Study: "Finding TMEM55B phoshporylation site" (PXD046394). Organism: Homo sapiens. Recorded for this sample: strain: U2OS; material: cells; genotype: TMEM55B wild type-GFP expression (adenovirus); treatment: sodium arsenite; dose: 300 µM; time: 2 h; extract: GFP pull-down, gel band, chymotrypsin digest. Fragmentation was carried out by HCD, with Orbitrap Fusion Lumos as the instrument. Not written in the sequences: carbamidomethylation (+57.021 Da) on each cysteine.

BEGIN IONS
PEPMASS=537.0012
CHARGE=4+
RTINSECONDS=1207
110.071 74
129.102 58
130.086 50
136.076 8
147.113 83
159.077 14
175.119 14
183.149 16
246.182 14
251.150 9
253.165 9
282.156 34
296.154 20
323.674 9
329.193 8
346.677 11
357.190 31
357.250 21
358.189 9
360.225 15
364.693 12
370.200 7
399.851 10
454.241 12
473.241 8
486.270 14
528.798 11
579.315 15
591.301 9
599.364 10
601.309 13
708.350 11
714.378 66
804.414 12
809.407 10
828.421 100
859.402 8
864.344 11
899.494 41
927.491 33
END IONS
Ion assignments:
y1 147.113
y3 357.250
y7 859.402
b3 357.190
b4 454.241
b5 591.301
b5^2 296.154
b6^2 346.677
y1-H2O 129.102
y1-NH3 130.086
a3 329.193
imm. H 110.071
Proposed sequence: RAEPHTPSSHDAEEDEPLK
Chance of being right: 0.90
PTMs: none
Theoretical neutral mass: 2143.9770 Da
Precursor error: -0.6 ppm
Share of listed intensity explained: 42%
Neutral mass: 2143.976 Da
Looks chimeric with: LRSEIDNVK, 2+, precursor 537.30. Ions: y2 246.182, y3 360.225, b4 486.270, b6 714.378, y7 804.414, b7 828.421, b8 927.491